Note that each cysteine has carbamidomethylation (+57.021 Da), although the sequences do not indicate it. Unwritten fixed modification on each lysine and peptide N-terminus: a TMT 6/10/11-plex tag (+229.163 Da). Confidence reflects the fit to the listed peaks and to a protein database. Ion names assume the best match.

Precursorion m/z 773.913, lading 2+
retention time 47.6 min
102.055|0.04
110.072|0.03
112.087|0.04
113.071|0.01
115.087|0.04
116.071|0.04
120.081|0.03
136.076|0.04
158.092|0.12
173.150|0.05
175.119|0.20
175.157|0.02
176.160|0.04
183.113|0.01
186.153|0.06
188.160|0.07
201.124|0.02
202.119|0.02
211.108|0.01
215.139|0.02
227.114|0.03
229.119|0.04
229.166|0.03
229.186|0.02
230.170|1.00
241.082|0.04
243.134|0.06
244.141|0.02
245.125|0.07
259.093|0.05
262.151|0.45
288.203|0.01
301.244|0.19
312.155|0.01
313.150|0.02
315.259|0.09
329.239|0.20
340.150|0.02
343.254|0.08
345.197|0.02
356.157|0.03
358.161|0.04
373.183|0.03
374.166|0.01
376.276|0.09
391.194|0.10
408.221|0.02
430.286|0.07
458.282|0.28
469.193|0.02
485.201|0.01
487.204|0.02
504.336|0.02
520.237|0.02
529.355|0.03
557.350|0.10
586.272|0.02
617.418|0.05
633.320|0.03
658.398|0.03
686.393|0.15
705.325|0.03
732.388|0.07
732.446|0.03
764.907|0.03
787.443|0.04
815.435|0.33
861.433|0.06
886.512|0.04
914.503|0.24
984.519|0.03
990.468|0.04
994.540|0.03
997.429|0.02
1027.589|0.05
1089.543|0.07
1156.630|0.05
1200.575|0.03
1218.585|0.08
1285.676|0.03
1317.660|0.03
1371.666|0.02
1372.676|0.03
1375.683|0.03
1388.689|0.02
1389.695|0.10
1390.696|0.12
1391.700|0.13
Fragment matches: 175.119: y1 +R; 262.151: y2 +S; 391.194: y3 +E; 520.237: y4 +E; 633.320: y5 +I; 732.388: y6 +V; 861.433: y7 +E; 990.468: y8 +E; 1089.543: y9 +V; 1218.585: y10 +E; 329.239: b1 +V; 458.282: b2 +E; 557.350: b3 +V; 686.393: b4 +E; 815.435: b5 +E; 914.503: b6 +V; 1027.589: b7 +I; 1156.630: b8 +E; 1285.676: b9 +E; 158.092: y1-NH3; 244.141: y2-H2O; 245.125: y2-NH3; 373.183: y3-H2O; 374.166: y3-NH3; 1200.575: y10-H2O; 301.244: a1; 430.286: a2; 529.355: a3; 658.398: a4; 787.443: a5; 886.512: a6; 764.907: prec-H2O++; 201.124: internal EV-CO; 211.108: internal EV-H2O; 215.139: internal IE-CO; 229.119: internal EV; 241.082: internal EE-H2O; 243.134: internal IE; 259.093: internal EE; 340.150: internal EVE-H2O; 358.161: internal EVE; 487.204: internal EVEE; 102.055: E immonium; 112.087: R-NH3 immonium; 230.170: tag ion
Likeliest peptide: VEVEEVIEESR, 99%
Modifications: only the fixed ones; Elemental formula: C63[13C]4H112N15[15N]O25; Explained intensity: 74%; Bond coverage: 10 of 10; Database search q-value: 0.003; Source protein: Caveolae-associated protein 1 (Cavin1, O54724); Precursor neutral mass: 1545.811 Da; Termini: one end was not made by the enzyme

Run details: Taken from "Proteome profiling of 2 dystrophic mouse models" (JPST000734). The biological material was derived from Mus musculus. Experimental condition: strain: C57BL/6 background; material: tibialis anterior muscle; health: mixed: healthy and Duchenne muscular dystrophy models; multiplexed genotypes: wild type, mdx, mdx52 (3 mice each); fraction: IEF fraction 15. The proteins had been digested by trypsin. Setup: Q Exactive, HCD.